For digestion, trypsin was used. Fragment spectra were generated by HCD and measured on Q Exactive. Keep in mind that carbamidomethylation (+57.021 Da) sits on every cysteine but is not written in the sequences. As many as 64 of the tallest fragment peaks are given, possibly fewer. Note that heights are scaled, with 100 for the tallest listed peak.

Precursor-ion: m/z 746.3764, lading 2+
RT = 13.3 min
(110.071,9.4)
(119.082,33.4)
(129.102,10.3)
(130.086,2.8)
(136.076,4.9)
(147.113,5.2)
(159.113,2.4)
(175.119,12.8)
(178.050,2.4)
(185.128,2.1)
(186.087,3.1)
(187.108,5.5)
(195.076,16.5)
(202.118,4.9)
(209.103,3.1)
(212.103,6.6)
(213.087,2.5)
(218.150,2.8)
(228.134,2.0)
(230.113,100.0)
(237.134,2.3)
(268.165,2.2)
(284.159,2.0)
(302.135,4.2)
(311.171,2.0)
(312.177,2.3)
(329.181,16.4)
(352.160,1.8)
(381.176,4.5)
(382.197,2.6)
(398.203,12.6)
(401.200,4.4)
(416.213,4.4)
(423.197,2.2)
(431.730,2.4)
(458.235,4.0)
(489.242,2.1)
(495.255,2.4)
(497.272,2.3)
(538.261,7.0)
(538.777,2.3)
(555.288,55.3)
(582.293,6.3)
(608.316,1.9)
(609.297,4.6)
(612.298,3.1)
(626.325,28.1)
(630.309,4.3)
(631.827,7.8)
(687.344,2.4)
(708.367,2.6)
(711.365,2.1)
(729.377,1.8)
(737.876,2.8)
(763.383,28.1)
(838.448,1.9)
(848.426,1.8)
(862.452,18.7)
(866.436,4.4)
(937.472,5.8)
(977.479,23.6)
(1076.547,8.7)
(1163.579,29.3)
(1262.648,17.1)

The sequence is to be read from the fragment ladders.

The precursor ion (m/z 746.3764, charge 2+) has a neutral mass of 1490.738 Da.

y ions in order from the C-terminus, measured from water plus a proton (19.018):
y1 175.119: +156.101 = R
y? 458.235: +283.116 = maybe P + W; order not shown
y? 555.288: +97.053 = P
y? 626.325: +71.037 = A
y? 763.383: +137.058 = H
y? 862.452: +99.069 = V
y? 977.479: +115.027 = D
y? 1076.547: +99.068 = V
y? 1163.579: +87.032 = S
y? 1262.648: +99.069 = V
From the final y ion to the whole peptide (MH+): 229.10 = maybe Q + T; order not shown

The b series goes from the N-terminus, and its starting value is a proton (1.007):
b2 230.113: +229.106 = maybe Q + T; order not shown
b3 329.181: +99.068 = V
b4 416.213: +87.032 = S
b6 630.309: +214.096 = maybe D + V; order not shown
b7 729.377: +99.068 = V
b8 866.436: +137.059 = H
b9 937.472: +71.036 = A

What the steps support is <229.106>VSVDVHAP<283.116>R; they leave the rest open.

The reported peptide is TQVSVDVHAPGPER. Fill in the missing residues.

Gap 229.106 -> TQ (229.106)
Gap 283.116 -> GPE (283.117)
Calculated mass 1490.748 Da; observed 1490.738 Da.

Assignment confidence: 90%
Peaks accounted for:
  110.071 imm(H)
  159.113 internal VS-CO
  175.119 y1
  187.108 internal VS
  202.118 a2
  209.103 internal HA
  212.103 b2-H2O
  213.087 b2-NH3
  228.134 internal QV
  230.113 b2
  237.134 internal VH
  302.135 internal SVD
  311.171 b3-H2O
  329.181 b3
  352.160 internal DVH
  381.176 internal PGPE
  382.197 y7(2+)
  398.203 b4-H2O
  401.200 internal VSVD
  416.213 b4
  423.197 internal DVHA
  431.730 y8(2+)
  458.235 y4
  489.242 y9(2+)
  497.272 b5-H2O
  538.261 y5-NH3
  538.777 y10(2+)
  555.288 y5
  582.293 y11(2+)
  608.316 y6-H2O
  609.297 y6-NH3
  612.298 b6-H2O
  626.325 y6
  630.309 b6
  631.827 y12(2+)
  687.344 y13-NH3(2+)
  711.365 b7-H2O
  729.377 b7
  763.383 y7
  848.426 b8-H2O
  862.452 y8
  866.436 b8
  937.472 b9
  977.479 y9
  1076.547 y10
  1163.579 y11
  1262.648 y12